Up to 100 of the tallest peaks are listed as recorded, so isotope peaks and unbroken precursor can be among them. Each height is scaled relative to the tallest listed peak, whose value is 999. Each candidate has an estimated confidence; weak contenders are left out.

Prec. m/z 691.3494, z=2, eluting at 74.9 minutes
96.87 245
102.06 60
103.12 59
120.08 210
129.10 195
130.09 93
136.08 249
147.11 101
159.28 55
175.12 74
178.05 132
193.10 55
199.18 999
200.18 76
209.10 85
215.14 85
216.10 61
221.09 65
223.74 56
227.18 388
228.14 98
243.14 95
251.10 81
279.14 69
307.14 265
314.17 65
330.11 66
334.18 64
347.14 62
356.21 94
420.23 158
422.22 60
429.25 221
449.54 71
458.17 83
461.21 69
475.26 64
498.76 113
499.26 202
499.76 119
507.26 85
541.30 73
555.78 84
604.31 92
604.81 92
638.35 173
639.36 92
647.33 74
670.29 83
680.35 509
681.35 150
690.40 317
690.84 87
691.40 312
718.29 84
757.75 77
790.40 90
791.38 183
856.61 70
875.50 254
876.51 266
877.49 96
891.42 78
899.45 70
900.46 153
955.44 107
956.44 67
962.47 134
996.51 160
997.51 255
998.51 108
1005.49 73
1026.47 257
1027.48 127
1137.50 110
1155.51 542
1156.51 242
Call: LIEAM[+15.9949]QPYLC[+57.0215]K - 99%
Mods: oxidation on M5 and carbamidomethylation on C10
Elemental formula: C61H100N14O18S2
Calculated monoisotopic mass: 1380.6781 Da
Matched intensity: 49%
Bonds covered: 7 of 10
Protein match: 5'-3' exoribonuclease 1 (KEM1, A6ZU13)
Organism: Saccharomyces cerevisiae
Matched peaks: 147.11 (y1), 307.14 (y2), 420.23 (y3), 680.35 (y5), 955.44 (y7), 1026.47 (y8), 1155.51 (y9), 227.18 (b2), 356.21 (b3), 962.47 (b8), 129.10 (y1-H2O), 130.09 (y1-NH3), 791.38 (y6-NH3), 1137.50 (y9-H2O), 638.35 (b6-CH4SO), 199.18 (a2), 215.14 (internal IE-CO), 243.14 (internal IE), 314.17 (internal IEA), 347.14 (internal AM[+15.9949]Q), 102.06 (imm. E), 136.08 (imm. Y), 200.18 (a2 M+1), 681.35 (y5 M+1), 956.44 (y7 M+1), 1027.48 (y8 M+1), 1156.51 (y9 M+1)

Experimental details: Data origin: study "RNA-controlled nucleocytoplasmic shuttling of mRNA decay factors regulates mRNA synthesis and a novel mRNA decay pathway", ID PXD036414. Organism: Saccharomyces cerevisiae. Experimental condition: treatment: anti-FLAG pull-down (bait Xrn1-FLAG); extract: SDS-PAGE in-gel tryptic digest. The protease used was trypsin. MS/MS on Q Exactive, fragmentation by HCD.